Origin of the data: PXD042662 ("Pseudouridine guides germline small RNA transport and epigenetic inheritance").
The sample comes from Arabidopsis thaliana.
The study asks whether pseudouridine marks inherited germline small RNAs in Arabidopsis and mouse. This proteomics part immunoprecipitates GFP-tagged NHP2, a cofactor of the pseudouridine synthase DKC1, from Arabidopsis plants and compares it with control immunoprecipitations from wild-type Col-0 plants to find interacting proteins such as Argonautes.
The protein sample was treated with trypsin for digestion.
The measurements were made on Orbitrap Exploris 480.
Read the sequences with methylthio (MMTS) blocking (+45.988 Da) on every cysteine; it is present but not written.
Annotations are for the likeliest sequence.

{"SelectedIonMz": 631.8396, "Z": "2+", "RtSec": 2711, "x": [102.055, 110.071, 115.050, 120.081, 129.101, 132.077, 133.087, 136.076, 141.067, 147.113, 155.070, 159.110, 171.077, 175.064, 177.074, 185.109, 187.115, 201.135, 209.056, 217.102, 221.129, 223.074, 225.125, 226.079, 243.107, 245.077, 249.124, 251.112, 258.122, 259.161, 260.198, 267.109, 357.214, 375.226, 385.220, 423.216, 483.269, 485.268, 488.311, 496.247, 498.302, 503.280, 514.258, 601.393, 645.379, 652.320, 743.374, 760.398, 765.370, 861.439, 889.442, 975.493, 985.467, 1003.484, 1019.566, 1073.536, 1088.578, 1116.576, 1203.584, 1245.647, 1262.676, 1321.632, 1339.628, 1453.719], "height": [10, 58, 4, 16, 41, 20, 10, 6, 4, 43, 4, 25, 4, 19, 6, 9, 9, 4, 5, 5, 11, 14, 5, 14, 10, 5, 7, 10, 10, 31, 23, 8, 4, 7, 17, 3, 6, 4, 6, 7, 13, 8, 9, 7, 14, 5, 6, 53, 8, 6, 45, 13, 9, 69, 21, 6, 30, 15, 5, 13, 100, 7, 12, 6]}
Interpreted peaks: y1 = 147.113 | y2 = 260.198 | y4 = 503.280 | y6 = 765.370 | b3 = 385.220 | b4 = 498.302 | b5 = 645.379 | b6 = 760.398 | b7 = 889.442 | b8 = 1003.484 | b9 = 1116.576 | y1-18 = 129.101 | y3-17 = 357.214 | y4-18 = 485.268 | y7-17 = 861.439 | y8-18 = 975.493 | y9-18 = 1088.578 | b6-17 = 743.374 | b8-18 = 985.467 | p = 1262.676 | int(DE) = 245.077 | imm(E) = 102.055 | imm(F) = 120.081
Proposed sequence: RIDIFDENLK
P(correct): 0.99
Modified residues: none
Molecular formula: C56H91N15O18
Precursor error: -1.6 ppm
Explained intensity: 56%
Bond coverage: 7 of 9
Residues whose order the peaks leave open: R1-D3